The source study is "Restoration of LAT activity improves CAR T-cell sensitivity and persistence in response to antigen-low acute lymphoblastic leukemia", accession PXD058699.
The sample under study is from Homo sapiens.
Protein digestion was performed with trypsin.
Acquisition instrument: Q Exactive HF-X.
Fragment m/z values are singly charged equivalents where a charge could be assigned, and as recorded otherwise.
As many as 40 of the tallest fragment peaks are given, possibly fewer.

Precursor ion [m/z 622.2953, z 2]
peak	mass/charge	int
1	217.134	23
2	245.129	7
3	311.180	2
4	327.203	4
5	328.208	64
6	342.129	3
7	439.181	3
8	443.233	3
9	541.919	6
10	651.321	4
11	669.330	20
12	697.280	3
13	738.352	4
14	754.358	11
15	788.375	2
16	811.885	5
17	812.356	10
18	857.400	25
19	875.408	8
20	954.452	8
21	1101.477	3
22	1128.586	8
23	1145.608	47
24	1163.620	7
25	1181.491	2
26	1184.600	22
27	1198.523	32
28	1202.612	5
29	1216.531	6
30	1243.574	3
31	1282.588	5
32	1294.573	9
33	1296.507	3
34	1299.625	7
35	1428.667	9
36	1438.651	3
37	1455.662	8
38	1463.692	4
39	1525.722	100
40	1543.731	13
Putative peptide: RDFS(+79.97)LEQLR - 0.60
Measured neutral mass: 1242.576 Da
Fragment assignments: 954.452 -> y7-H2O